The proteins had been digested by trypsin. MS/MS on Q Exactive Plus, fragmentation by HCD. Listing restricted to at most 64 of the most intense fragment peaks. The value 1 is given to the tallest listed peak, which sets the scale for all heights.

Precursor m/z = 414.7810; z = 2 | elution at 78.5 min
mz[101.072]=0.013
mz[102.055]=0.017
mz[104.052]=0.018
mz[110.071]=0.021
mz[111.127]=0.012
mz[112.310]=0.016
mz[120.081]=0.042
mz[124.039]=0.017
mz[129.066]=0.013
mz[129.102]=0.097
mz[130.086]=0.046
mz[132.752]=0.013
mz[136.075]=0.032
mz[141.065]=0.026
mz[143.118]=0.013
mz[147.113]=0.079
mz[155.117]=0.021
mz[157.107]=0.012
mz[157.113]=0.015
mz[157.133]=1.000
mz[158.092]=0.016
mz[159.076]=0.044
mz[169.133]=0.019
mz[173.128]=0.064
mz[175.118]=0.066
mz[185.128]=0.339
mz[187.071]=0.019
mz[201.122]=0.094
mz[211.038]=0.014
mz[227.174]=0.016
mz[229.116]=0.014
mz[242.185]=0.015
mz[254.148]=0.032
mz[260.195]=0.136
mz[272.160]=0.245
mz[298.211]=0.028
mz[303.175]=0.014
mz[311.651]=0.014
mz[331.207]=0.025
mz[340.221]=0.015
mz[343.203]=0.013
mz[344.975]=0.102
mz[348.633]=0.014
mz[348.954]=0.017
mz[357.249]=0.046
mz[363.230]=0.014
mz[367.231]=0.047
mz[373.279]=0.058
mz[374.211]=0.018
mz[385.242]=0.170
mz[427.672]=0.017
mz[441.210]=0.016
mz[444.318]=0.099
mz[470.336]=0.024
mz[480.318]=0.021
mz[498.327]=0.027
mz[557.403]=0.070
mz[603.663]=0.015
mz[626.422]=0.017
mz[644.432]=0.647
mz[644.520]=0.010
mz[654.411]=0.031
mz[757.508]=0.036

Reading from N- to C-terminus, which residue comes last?
Lysine (K).

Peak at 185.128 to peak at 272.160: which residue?
For a gap of 87.032, the match is serine (S), with residue mass 87.032.

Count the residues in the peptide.
Peptide length = 8 residues.

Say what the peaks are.
y1+ +K = 147.113, y2+ +L = 260.195, y3+ +L = 373.279, y4+ +A = 444.318, y5+ +L = 557.403, y6+ +S = 644.432, y7+ +L = 757.508, b2+ +AL = 185.128, b3+ +S = 272.160, b4+ +L = 385.242, y1-H2O+ = 129.102, y1-NH3+ = 130.086, y2-H2O+ = 242.185, y6-H2O+ = 626.422, b3-H2O+ = 254.148, b4-H2O+ = 367.231, a2+ = 157.133, a4+ = 357.249, int(LS-CO) = 173.128, int(LS) = 201.122, int(LL) = 227.174, int(LAL) = 298.211

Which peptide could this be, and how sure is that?
ALSLALLK
Assignment confidence: 99%

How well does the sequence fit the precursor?
The theoretical value, m/z 414.7813, yields a relative error of -0.7 ppm.

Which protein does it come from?
Dihydrolipoamide acetyltransferase component of pyruvate dehydrogenase complex (AXG93_1162s1120, A0A176WSG2), residues 385 to 392.